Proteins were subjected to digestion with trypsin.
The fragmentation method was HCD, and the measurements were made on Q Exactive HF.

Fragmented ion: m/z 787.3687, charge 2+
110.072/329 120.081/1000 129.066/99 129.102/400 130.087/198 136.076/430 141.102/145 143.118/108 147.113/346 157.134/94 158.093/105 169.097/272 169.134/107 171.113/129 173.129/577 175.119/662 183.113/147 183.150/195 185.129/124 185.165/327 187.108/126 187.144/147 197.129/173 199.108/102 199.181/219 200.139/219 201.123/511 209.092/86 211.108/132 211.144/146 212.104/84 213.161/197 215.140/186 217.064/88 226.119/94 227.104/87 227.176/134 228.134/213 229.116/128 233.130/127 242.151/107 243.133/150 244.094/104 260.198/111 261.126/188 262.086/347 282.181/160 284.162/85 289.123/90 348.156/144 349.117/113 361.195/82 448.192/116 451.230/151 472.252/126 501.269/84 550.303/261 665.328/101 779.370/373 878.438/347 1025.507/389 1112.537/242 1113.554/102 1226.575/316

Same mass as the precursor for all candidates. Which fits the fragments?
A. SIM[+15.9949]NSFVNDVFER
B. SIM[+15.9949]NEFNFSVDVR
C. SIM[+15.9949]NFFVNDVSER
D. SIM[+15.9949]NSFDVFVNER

Option A, SIM[+15.9949]NSFVNDVFER. b and y ions that find a matching peak: 11 for A, 5 for B, 5 for C and 7 for D.

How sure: high
Peak assignments:
120.081: imm. F
158.093: y1-17
173.129: a2
175.119: y1
183.113: b2-18
201.123: b2
233.130: internal-IM[+15.9949]-28
261.126: internal-IM[+15.9949]
262.086: internal-M[+15.9949]N
284.162: b3-64
348.156: b3
349.117: internal-M[+15.9949]NS
451.230: y3
550.303: y4
665.328: y5
779.370: y6
878.438: y7
1025.507: y8
1112.537: y9
1226.575: y10